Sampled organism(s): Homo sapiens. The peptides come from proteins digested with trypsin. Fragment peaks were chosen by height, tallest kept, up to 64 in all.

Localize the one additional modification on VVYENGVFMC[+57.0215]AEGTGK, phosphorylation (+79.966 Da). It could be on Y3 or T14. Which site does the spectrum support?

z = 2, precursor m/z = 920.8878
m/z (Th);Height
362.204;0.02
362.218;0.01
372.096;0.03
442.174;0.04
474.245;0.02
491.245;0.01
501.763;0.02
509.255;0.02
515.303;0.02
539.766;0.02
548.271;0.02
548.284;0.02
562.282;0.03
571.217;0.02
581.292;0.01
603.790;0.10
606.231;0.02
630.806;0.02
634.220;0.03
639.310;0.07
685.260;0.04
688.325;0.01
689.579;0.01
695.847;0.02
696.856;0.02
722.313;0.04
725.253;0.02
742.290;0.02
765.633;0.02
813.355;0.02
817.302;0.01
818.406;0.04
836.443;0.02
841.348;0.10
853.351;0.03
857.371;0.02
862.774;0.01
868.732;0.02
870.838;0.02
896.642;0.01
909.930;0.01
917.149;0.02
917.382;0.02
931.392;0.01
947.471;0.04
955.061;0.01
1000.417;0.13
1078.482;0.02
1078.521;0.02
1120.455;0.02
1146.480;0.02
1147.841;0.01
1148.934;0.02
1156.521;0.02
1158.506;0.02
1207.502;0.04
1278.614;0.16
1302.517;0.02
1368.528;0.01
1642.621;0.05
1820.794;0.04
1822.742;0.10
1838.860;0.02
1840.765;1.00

The modification lies on Y3, hence VVY[+79.9663]ENGVFMC[+57.0215]AEGTGK. Modification at Y3 explains y7 at 722.313, b7 at 841.348 and y9 at 1000.417; modification at T14 does not.

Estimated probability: 0.99
Assignments:
| m/z | ion |
|---|---|
| 362.204 | y4 |
| 491.245 | y5 |
| 562.282 | y6 |
| 722.313 | y7 |
| 853.351 | y8 |
| 1000.417 | y9 |
| 1156.521 | y11 |
| 1642.621 | y14 |
| 442.174 | b3 |
| 571.217 | b4 |
| 685.260 | b5 |
| 841.348 | b7 |
| 725.253 | b6-NH3 |
| 813.355 | a7 |
| 1840.765 | precursor |